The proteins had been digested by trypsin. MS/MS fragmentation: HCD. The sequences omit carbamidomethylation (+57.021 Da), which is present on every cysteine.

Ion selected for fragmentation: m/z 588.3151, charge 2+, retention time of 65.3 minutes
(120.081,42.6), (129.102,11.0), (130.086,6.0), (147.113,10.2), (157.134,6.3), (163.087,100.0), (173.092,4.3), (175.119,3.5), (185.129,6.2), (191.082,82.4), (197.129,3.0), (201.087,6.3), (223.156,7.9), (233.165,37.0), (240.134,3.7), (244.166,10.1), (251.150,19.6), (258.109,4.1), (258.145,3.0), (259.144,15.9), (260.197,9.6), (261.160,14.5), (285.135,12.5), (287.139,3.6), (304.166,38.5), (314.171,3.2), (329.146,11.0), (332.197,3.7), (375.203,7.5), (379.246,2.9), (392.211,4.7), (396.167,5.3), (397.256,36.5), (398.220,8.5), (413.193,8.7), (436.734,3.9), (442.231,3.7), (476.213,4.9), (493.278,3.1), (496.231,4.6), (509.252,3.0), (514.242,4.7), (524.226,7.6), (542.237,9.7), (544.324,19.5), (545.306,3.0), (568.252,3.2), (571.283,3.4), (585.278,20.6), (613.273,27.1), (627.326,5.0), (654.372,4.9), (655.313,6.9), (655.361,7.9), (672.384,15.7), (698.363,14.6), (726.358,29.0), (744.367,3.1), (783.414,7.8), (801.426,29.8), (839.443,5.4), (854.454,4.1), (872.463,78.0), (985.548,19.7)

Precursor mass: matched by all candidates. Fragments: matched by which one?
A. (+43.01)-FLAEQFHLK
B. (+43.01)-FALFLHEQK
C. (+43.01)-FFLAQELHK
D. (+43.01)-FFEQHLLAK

Chosen: A ((+43.01)-FLAEQFHLK). Matches (b and y ions) = 13 for A, 6 for B, 5 for C and 4 for D.

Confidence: 0.99
Marked peaks: 120.081 is imm(F); 129.102 is y(1)-H2O; 130.086 is y(1)-NH3; 147.113 is y(1); 157.134 is int(LA-CO); 163.087 is a(1); 173.092 is int(AE-CO); 185.129 is int(LA); 191.082 is b(1); 201.087 is int(AE); 223.156 is int(HL-CO); 251.150 is int(HL); 258.109 is int(EQ); 260.197 is y(2); 285.135 is int(FH); 304.166 is b(2); 314.171 is int(LAE); 329.146 is int(AEQ); 375.203 is b(3); 379.246 is y(3)-H2O; 392.211 is y(6)-H2O^2+; 397.256 is y(3); 398.220 is int(FHL); 413.193 is int(QFH); 436.734 is y(7)^2+; 442.231 is int(LAEQ); 476.213 is int(AEQF); 493.278 is y(8)^2+; 542.237 is int(EQFH); 544.324 is y(4); 655.361 is y(5)-NH3; 672.384 is y(5); 783.414 is y(6)-H2O; 801.426 is y(6); 854.454 is y(7)-H2O; 872.463 is y(7); 985.548 is y(8)